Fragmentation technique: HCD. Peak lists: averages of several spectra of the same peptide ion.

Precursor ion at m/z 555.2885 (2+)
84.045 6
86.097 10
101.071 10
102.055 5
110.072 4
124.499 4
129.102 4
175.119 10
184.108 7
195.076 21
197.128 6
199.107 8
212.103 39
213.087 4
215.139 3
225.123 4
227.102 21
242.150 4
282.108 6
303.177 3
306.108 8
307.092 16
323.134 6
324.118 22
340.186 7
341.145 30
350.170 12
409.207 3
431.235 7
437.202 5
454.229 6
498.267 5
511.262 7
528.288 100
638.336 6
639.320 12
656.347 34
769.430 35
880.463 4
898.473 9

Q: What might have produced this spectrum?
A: NPEIQPGAQR
Conf.: 0.99

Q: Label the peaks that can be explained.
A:
84.045  imm E-18
86.097  imm L/I
101.071  imm Q
102.055  imm E
175.119  y1
184.108  a2
195.076  b2-17
199.107  int(PE-28)
212.103  b2
227.102  int(PE)
242.150  int(IQ)
303.177  y2
323.134  b3-18
324.118  b3-17
340.186  int(PEI)
341.145  b3
431.235  y4
437.202  b4-17
454.229  b4
498.267  y9^2
511.262  y5-17
528.288  y5
639.320  y6-17
656.347  y6
769.430  y7
880.463  y8-18
898.473  y8

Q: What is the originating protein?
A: High-affinity zinc uptake system protein ZnuA (znuA, P39172), residues 228 to 237.